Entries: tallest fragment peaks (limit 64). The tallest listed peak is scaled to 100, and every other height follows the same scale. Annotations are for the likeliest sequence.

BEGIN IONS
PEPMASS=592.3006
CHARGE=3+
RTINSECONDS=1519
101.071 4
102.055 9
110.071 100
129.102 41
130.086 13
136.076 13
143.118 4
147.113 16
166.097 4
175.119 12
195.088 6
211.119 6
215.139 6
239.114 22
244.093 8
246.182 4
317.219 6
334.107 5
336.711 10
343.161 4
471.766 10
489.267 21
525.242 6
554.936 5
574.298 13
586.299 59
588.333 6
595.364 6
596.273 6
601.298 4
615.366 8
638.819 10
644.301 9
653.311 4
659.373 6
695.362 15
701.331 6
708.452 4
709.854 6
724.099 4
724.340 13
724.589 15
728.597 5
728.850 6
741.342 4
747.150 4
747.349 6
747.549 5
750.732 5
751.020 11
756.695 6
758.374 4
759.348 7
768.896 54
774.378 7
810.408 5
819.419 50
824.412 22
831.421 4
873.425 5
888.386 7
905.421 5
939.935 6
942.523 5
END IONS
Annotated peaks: E immonium = 102.055, H immonium = 110.071, y1 = 175.119, a2 = 211.119, b2 = 239.114, y5++ = 336.711, y10++ = 574.298, prec-H2O+++ = 586.299, y11++ = 638.819, y12++ = 695.362, y13++ = 768.896, y14-H2O++ = 810.408, y14++ = 819.419, y7-NH3 = 873.425
Leading candidate: HTFIEGSICDRELVR - secure, 99%
Chemical formula: C76H123N23O24S; Calculated monoisotopic mass: 1773.8832 Da; Intensity explained: 48%; Cleavages seen: 7 of 14; Protein: NAD-dependent epimerase/dehydratase (Amuc_0029, B2UL87); Residues: 46-60; Order taken from the database: G6-D10, R11-V14

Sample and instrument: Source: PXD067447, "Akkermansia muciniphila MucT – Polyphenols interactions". The biological source of the sample is Akkermansia muciniphila ATCC BAA-835. Enzyme used for proteolysis: trypsin. The spectra come from Orbitrap Exploris 480, and fragmentation was by HCD.